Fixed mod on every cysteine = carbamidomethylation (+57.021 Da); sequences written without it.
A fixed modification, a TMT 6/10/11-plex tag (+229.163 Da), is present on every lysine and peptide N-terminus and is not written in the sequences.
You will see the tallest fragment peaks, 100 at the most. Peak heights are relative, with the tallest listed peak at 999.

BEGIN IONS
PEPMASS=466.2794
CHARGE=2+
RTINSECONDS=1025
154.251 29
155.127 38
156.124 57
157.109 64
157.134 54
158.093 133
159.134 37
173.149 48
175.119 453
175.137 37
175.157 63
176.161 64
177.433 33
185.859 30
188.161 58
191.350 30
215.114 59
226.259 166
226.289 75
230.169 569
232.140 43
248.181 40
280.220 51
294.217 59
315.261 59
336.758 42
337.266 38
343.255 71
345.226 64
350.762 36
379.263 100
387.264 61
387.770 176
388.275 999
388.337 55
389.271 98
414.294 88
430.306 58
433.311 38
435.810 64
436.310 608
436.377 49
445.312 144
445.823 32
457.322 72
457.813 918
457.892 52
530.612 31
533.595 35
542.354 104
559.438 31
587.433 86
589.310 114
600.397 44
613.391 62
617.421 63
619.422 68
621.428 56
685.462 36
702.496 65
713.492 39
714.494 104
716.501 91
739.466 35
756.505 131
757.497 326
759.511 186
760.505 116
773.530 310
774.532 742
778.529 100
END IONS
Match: IAQASGR
How sure: highly likely, 90%
Other possibilities: none found
Mods: only the fixed ones
Elemental formula: C36[13C]4H71N12[15N]O12
Matched intensity: 20%
Observed mass: 930.544 Da
Assignments: y1-H2O (157.109); y1-NH3 (158.093); y1 (175.119); y2-NH3 (215.114); tag ion (230.169); y2 (232.140); a1 (315.261); b1 (343.255); b2 (414.294); b3 (542.354); y6 (589.310); b4 (613.391)

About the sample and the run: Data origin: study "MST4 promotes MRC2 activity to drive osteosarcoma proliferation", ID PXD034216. organism=Homo sapiens. Sample conditions: strain: SaOS-2; material: osteosarcoma cells; tmt mix: MST4 overexpression and empty vector control, three replicates each. For digestion, trypsin was used. Fragmentation: HCD; instrument: Orbitrap Fusion.